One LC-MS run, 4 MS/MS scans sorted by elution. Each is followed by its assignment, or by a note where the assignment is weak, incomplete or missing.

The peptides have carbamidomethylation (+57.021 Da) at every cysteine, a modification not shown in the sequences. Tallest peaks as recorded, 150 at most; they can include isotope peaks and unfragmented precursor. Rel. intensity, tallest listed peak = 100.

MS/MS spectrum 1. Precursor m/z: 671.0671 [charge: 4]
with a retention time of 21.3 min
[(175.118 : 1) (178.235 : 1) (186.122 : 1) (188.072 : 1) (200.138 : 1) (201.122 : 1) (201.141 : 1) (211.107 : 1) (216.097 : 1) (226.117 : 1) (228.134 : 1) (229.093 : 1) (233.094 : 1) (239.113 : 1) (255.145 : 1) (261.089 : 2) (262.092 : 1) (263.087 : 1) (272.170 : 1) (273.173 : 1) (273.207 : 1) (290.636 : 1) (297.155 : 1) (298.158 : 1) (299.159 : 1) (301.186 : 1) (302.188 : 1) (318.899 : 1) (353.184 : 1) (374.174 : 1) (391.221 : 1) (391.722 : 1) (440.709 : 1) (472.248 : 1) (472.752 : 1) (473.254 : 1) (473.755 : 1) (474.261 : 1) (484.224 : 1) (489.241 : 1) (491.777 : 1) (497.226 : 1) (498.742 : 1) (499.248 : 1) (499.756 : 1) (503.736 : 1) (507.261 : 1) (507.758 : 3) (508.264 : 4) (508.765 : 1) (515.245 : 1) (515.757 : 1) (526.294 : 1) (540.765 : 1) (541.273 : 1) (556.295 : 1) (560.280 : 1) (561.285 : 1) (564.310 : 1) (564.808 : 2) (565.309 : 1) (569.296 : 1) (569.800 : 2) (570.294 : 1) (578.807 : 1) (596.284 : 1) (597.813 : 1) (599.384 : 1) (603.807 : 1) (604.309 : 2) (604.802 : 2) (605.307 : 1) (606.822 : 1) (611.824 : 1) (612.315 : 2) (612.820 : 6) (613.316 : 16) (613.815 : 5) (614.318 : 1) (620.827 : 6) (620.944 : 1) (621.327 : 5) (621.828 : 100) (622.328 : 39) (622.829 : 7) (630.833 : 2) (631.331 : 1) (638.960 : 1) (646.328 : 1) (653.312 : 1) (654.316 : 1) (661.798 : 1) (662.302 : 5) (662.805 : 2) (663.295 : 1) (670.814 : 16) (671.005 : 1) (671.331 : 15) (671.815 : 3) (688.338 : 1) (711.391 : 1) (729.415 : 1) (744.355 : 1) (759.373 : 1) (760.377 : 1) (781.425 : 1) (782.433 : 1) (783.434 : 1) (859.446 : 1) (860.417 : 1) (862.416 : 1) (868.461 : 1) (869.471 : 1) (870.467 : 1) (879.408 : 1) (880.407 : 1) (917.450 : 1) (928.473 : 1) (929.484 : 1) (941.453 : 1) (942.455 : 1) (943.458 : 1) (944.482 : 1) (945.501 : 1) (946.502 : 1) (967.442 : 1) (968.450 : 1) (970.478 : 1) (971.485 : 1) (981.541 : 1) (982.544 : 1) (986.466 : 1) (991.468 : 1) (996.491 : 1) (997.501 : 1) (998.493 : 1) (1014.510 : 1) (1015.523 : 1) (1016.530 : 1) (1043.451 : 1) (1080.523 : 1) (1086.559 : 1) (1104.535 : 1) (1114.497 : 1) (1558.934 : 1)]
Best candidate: not identified

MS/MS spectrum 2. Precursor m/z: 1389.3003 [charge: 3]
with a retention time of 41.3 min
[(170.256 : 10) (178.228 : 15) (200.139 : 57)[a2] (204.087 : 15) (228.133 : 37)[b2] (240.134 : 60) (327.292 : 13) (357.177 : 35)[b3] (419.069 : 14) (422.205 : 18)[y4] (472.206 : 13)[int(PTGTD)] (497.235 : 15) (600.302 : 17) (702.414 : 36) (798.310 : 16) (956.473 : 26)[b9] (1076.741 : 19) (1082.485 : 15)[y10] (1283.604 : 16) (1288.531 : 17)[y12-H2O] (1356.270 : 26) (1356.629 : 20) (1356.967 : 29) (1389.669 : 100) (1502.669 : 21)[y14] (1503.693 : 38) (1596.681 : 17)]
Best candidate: NIEKPTGTDPAGRDSPIQSCQDLT(ph)PVSHSQSETQMGSK picked at isotope +2
Conf.: 0.25
Could also be: NIEKPTGTDPAGRDS(ph)PIQSCQDLTPVSHSQSETQMGSK picked at isotope +2 (confidence 0.25); NIEKPTGTDPAGRDSPIQS(ph)CQDLTPVSHSQSETQMGSK picked at isotope +2 (confidence 0.05)
The site of the modification is ambiguous.

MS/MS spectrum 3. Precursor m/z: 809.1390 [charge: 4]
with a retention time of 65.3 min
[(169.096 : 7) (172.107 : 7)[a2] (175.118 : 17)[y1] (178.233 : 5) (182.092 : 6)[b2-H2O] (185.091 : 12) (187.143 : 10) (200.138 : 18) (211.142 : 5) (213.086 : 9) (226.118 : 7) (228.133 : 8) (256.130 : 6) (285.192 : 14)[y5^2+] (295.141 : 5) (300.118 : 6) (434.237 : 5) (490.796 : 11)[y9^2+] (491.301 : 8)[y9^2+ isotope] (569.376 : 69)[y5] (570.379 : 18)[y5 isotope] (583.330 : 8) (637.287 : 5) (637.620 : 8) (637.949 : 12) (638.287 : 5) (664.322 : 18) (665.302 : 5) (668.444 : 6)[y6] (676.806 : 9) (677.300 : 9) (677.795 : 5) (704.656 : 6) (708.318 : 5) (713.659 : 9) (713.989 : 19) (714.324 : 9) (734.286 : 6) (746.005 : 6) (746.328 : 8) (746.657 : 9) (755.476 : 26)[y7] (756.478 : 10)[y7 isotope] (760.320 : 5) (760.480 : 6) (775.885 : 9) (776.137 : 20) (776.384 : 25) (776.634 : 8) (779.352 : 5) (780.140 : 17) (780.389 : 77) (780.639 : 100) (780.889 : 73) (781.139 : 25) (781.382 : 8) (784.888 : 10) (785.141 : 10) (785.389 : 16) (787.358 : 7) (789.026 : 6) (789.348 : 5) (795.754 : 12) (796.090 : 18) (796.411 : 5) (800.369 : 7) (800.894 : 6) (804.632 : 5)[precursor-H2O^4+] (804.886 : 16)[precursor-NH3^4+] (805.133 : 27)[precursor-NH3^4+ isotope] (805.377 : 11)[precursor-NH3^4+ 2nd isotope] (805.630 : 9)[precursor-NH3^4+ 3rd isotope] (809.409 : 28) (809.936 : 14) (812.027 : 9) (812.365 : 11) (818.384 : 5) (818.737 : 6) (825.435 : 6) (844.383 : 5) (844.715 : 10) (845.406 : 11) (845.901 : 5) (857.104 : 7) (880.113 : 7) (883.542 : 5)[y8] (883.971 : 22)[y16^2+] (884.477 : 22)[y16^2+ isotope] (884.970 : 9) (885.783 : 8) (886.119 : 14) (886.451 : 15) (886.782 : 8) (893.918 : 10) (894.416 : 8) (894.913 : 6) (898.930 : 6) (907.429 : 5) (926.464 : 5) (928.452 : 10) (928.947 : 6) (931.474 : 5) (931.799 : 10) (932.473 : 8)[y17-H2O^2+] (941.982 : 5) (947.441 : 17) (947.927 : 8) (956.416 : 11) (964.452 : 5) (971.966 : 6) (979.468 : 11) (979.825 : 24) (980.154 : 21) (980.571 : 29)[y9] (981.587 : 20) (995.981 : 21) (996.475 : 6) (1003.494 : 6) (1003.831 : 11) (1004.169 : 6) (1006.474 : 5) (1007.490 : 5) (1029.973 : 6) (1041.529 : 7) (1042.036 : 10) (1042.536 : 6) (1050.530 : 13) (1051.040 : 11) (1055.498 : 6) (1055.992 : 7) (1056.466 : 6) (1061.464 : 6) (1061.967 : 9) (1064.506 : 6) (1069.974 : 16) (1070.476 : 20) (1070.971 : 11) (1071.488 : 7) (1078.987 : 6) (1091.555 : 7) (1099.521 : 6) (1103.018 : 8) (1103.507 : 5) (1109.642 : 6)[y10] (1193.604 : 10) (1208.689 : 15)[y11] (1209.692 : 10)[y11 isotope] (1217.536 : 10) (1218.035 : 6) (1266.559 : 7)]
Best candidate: QAGSHSNSFRLS(ph)N(deam)GRTEDVEPQSVPLLAR
Conf.: 0.65
Could also be: QAGSHS(ph)NSFRLSNGRTEDVEPQSVPLLAR picked at isotope +1 (confidence 0.10); QAGS(ph)HSNSFRLSNGRTEDVEPQSVPLLAR picked at isotope +1 (confidence 0.05)

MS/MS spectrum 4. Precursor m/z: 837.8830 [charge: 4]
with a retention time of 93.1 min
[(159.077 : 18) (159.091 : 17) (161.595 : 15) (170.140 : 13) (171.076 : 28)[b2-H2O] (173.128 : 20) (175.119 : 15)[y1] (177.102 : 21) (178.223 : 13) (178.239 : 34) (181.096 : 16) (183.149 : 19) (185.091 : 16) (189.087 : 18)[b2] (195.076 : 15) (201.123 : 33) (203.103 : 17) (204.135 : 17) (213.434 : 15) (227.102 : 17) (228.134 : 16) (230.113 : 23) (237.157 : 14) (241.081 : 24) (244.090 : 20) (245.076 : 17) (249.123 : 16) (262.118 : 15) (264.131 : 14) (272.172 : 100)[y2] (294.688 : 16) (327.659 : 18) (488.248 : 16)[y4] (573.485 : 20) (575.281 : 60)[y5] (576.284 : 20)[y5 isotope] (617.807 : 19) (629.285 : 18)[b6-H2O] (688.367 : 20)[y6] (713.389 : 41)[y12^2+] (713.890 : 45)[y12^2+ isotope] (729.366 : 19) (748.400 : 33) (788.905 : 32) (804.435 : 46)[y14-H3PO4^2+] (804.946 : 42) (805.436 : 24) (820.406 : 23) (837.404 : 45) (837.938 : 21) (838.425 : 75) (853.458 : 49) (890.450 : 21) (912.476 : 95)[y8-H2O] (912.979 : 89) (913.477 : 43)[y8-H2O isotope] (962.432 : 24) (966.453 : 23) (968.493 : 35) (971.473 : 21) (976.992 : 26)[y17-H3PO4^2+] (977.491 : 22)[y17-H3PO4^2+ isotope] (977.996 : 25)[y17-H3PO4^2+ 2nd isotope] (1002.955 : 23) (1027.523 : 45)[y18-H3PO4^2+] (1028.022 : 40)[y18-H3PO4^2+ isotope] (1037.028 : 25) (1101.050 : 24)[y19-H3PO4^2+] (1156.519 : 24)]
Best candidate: STEESLSEDAFTESELS(ph)PIREELLSSEPR picked at isotope +1
Conf.: 0.90
Could also be: none close

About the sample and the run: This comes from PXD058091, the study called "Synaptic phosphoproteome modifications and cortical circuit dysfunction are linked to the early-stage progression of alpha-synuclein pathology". Source species: Mus musculus. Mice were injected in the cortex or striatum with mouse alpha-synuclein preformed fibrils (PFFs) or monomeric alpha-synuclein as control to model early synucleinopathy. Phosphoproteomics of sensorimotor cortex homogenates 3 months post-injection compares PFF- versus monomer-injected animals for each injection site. Sample conditions: strain: C57; material: sensorimotor cortex homogenate; treatment: alpha-synuclein preformed fibrils; time: 3 months post-injection; extract: phosphopeptide enrichment (PolyMAC). Cleaved with trypsin. Instrument: Orbitrap Fusion Lumos (fragmentation by HCD).